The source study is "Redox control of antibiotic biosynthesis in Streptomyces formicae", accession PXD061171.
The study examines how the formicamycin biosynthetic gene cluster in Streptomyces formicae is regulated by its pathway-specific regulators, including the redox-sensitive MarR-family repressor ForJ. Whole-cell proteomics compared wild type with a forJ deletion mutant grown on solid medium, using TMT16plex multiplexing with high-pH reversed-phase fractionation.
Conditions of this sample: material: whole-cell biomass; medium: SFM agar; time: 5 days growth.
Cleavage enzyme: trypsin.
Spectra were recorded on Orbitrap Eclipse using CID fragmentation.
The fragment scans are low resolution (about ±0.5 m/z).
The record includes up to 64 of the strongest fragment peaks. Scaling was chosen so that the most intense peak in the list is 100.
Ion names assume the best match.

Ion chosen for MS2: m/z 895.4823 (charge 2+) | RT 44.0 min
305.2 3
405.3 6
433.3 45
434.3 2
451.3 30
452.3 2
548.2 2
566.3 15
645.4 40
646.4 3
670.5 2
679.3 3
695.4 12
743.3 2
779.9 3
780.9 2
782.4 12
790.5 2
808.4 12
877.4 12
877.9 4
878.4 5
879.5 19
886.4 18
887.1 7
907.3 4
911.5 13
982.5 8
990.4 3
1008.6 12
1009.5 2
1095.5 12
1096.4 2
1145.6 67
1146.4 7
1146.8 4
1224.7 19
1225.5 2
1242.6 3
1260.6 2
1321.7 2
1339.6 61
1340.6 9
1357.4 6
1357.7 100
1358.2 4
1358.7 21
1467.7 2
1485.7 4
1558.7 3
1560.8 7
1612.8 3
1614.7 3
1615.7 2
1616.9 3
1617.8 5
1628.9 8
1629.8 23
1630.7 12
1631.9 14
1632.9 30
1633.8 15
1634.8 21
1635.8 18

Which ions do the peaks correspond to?
y9: 1357.7
y7: 1145.6
b9: 1339.6
b1: 433.3
b3: 645.4
y1: 451.3
y5: 879.5
b8: 1224.7
parent-H2O++: 886.4
y2: 566.3
b5: 911.5
y3: 695.4
b7: 1095.5
b4: 782.4
y6: 1008.6
y4: 808.4
b9 M+1: 1340.6
b6: 982.5
a1: 405.3
y8-H2O: 1242.6
b3 M+1: 646.4
y9++: 679.3
y6 M+1: 1009.5
b7 M+1: 1096.4
y1 M+1: 452.3
y8: 1260.6
b8 M+1: 1225.5
y4-H2O: 790.5
b9-H2O: 1321.7

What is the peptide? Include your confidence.
(tmtpro)-QPDHEALEDK(tmtpro) (confident)

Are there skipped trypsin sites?
Count: 0.

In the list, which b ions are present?
b1, b3, b4, b5, b6, b7, b8 and b9.

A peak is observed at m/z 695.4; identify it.
The peak at m/z 695.4 is the ion y3, which here means the last 3 residues (EDK), charge 1+.

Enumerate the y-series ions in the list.
y1, y2, y3, y4, y5, y6, y7, y8 and y9.